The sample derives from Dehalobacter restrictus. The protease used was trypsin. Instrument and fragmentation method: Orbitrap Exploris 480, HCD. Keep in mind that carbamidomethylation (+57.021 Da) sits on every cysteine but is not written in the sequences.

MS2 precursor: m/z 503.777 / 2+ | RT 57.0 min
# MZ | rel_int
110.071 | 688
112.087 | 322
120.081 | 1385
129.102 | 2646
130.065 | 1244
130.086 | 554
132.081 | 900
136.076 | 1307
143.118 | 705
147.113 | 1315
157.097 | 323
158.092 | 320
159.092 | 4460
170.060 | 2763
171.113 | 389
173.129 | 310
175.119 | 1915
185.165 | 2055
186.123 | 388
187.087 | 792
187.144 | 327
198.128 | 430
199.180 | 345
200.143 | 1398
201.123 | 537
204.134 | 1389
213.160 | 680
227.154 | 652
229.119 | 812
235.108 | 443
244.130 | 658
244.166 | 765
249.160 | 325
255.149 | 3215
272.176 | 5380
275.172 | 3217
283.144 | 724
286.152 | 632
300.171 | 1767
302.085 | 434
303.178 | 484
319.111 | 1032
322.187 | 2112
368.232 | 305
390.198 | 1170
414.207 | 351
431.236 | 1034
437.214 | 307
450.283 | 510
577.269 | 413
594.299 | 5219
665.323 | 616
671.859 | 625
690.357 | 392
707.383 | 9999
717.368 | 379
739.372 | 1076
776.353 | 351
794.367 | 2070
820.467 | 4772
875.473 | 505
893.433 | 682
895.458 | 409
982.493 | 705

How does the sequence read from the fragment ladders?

The precursor has m/z 503.777 and charge 2+, which gives a neutral mass of 1005.539 Da.

y series, reading in from the C-terminus, initial value water plus a proton (19.018):
y1 175.119: +156.101 = R
y2 303.178: +128.059 = Q
y3 431.236: +128.058 = Q
y4 594.299: +163.063 = Y
y5 707.383: +113.084 = L/I
y6 820.467: +113.084 = L/I
Interval from the last y ion to the full peptide (MH+): 186.08 = W

The match is WLIYQQR (calculated mass 1005.540 Da). The masses do not tell L from I, so that choice is not read from the ladders.

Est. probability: 0.99
Ions assigned: [(112.087, "R-NH3 immonium"), (136.076, "Y immonium"), (158.092, "y1-NH3"), (159.092, "W immonium"), (175.119, "y1"), (272.176, "a2"), (286.152, "y2-NH3"), (300.171, "b2"), (303.178, "y2"), (414.207, "y3-NH3"), (431.236, "y3"), (577.269, "y4-NH3"), (594.299, "y4"), (690.357, "y5-NH3"), (707.383, "y5"), (820.467, "y6")]
Likely co-fragmented peptide: IVEIDDFR (2+, m/z 503.76): b2 213.160, y2 322.187, y3 437.214, y5 665.323, y6 794.367, y7 893.433